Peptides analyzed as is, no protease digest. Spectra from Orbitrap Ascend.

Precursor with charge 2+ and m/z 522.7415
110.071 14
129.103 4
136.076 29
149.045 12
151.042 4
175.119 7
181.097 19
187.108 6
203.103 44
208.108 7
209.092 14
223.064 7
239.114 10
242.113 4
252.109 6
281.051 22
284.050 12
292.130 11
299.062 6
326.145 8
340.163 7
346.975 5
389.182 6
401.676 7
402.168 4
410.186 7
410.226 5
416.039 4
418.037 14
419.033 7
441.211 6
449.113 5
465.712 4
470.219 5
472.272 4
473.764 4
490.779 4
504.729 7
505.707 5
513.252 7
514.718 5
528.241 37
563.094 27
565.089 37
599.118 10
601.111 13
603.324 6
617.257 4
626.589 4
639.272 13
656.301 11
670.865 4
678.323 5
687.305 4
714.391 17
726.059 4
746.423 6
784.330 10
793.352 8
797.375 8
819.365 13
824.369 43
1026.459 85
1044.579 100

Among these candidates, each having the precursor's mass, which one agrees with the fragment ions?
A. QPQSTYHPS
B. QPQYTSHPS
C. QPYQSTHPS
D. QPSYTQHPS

Final answer: C, QPYQSTHPS.

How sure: very strong
Fragment annotation:
110.071	Imm-H
136.076	Imm-Y
203.103	y2
208.108	b2-H2O
209.092	b2-NH3
326.145	STH internal
340.163	y3
389.182	b3
401.676	y7-NH3^2+
410.186	y7^2+
441.211	y4
470.219	b8^2+
528.241	y5
639.272	y6-NH3
656.301	y6
687.305	b6-H2O
819.365	y7
824.369	b7-H2O